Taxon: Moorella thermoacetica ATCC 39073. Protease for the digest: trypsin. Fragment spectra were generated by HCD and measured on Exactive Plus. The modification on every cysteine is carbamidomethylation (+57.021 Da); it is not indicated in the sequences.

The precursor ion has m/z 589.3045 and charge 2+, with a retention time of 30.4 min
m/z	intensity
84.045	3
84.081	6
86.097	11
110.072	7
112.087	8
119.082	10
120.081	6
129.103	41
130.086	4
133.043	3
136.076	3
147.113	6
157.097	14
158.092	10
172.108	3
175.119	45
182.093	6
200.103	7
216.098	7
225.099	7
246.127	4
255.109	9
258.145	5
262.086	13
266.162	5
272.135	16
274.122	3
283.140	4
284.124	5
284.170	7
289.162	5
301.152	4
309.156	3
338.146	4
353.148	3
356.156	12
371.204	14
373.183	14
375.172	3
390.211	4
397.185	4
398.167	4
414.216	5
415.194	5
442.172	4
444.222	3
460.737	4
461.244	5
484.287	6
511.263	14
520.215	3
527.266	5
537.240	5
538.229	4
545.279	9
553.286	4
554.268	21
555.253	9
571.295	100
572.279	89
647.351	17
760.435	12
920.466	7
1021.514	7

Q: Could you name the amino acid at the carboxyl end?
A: Lysine, symbol K.

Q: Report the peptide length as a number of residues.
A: Number of residues: 10.

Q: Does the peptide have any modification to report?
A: No, there is none to report.

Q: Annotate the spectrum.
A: y1 at 147.113 | y2 at 284.170 | y3 at 371.204 | y4 at 484.287 | y5 at 647.351 | y6 at 760.435 | y7 at 920.466 | y7++ at 460.737 | y8 at 1021.514 | y8++ at 511.263 | b2 at 157.097 | b3 at 258.145 | y1-NH3 at 130.086 | y2-H2O at 266.162 | a2 at 129.103 | int. TCI at 375.172 | int. TCIY at 538.229 | imm(K-NH3) at 84.081 | imm(L/I) at 86.097 | imm(H) at 110.072 | imm(C(cam)) at 133.043 | imm(Y) at 136.076

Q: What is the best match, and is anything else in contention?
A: GVTCIYISHK (99%)

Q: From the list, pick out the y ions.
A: y1, y2, y3, y4, y5, y6, y7 and y8.

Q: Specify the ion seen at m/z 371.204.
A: m/z 371.204 corresponds to y3, i.e. the last 3 residues (SHK), charge 1+.